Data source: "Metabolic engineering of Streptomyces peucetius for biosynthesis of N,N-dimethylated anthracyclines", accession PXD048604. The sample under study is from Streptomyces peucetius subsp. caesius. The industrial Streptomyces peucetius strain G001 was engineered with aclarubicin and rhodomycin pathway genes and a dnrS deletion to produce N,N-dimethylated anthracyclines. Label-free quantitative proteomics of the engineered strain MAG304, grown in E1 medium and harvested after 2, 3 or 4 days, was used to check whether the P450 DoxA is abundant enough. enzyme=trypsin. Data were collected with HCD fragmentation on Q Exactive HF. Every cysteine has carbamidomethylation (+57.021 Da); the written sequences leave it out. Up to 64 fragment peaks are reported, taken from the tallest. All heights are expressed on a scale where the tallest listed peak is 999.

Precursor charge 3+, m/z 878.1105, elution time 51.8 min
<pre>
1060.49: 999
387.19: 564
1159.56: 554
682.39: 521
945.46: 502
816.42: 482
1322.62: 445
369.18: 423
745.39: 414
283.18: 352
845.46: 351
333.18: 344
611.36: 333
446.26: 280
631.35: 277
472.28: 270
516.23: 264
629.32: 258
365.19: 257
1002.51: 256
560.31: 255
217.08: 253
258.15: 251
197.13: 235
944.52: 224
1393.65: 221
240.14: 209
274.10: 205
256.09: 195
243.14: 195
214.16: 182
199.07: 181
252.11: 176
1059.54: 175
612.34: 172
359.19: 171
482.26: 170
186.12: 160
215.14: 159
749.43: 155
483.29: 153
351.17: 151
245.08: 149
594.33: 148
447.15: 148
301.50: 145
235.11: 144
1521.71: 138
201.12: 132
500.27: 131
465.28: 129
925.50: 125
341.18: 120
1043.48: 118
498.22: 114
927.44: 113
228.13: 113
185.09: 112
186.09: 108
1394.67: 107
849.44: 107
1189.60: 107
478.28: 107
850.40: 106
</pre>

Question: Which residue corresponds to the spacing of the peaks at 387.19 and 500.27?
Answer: They sit 113.08 apart, and that matches leucine or isoleucine (L/I) (residue mass 113.08).

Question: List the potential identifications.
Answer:
* LGSEIEPGKTVQAYVDEANANLGEK	99%

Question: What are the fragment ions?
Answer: 333.18 = y3, 446.26 = y4, 560.31 = y5, 631.35 = y6, 745.39 = y7, 816.42 = y8, 945.46 = y9, 1060.49 = y10, 1159.56 = y11, 1322.62 = y12, 1393.65 = y13, 1521.71 = y14, 1002.51 = y19++, 258.15 = b3, 387.19 = b4, 500.27 = b5, 629.32 = b6, 927.44 = y9-H2O, 1043.48 = y10-NH3, 240.14 = b3-H2O, 369.18 = b4-H2O, 482.26 = b5-H2O, 359.19 = a4, 186.09 = internal AN, 186.12 = internal GK, 199.07 = internal SE-H2O, 201.12 = internal TV, 215.14 = internal EI-CO, 217.08 = internal SE, 228.13 = internal VQ, 235.11 = internal AY, 243.14 = internal EI, 245.08 = internal DE, 256.09 = internal GSE-H2O, 274.10 = internal GSE, 283.18 = internal PGK, 483.29 = internal PGKTV

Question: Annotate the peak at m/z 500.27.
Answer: Assignment for m/z 500.27: b5, i.e. the first 5 residues (LGSEI), charge 1+.

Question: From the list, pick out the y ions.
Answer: y3, y4, y5, y6, y7, y8, y9, y10, y11, y12, y13, y14 and y19.

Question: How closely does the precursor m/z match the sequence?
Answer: Compared with the calculated m/z (878.1082), the error amounts to +2.6 ppm.

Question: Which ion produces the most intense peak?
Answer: Assignment for m/z 1060.49: y10, i.e. the last 10 residues (DEANANLGEK), charge 1+.